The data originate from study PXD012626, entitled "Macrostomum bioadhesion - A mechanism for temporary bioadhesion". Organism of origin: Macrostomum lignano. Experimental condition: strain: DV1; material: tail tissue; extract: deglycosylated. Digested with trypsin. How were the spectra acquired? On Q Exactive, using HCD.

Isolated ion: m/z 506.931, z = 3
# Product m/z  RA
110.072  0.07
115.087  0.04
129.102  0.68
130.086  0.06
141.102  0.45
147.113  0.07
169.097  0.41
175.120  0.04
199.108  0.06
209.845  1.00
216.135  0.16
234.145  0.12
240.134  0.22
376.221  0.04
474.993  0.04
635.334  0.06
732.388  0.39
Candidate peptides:
* APAASSSSKPTSAAASK, 90%
PTMs: none
Molecular formula: C62H107N19O25
Calculated mass: 1517.7686 Da
Intensity explained: 70%
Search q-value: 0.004
Fragment assignments:
- y1, 147.113
- y2, 234.145
- y4, 376.221
- y7, 635.334
- y8, 732.388
- b2, 169.097
- b3, 240.134
- y1-H2O, 129.102
- y1-NH3, 130.086
- y2-H2O, 216.135
- a2, 141.102
- PT internal, 199.108